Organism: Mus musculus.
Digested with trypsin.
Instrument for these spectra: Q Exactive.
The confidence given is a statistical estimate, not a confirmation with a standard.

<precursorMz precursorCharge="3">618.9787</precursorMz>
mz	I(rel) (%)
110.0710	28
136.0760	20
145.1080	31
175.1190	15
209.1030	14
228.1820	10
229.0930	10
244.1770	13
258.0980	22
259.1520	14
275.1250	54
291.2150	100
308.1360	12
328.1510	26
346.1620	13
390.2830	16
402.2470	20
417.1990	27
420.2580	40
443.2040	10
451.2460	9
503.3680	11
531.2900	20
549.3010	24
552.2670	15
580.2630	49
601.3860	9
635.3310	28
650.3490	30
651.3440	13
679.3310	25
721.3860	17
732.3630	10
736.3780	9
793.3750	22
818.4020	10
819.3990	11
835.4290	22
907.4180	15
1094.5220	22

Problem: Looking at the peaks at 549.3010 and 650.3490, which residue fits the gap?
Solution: The observed gap, 101.0480, agrees with the residue mass of threonine (T), 101.0477.

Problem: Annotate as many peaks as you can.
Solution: 291.2150 is y1; 420.2580 is y2; 549.3010 is y3; 650.3490 is y4; 721.3860 is y5; 835.4290 is y6; 275.1250 is b2; 346.1620 is b3; 417.1990 is b4; 209.1030 is b4++; 580.2630 is b5; 679.3310 is b6; 793.3750 is b7; 907.4180 is b8; 402.2470 is y2-H2O; 531.2900 is y3-H2O; 818.4020 is y6-NH3; 328.1510 is b3-H2O; 552.2670 is a5; 229.0930 is int NN; 443.2040 is int HAAY; 110.0710 is imm. H; 136.0760 is imm. Y; 145.1080 is intact tag

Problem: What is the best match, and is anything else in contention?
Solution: {"HHAAYVNNLNATEEK(+144.10)": "confident"}

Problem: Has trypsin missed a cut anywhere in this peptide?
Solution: Count: 0.

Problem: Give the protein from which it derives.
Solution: Superoxide dismutase [Mn], mitochondrial (Sod2, P09671), residues 54 to 68.

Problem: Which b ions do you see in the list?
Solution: b2, b3, b4, b5, b6, b7 and b8.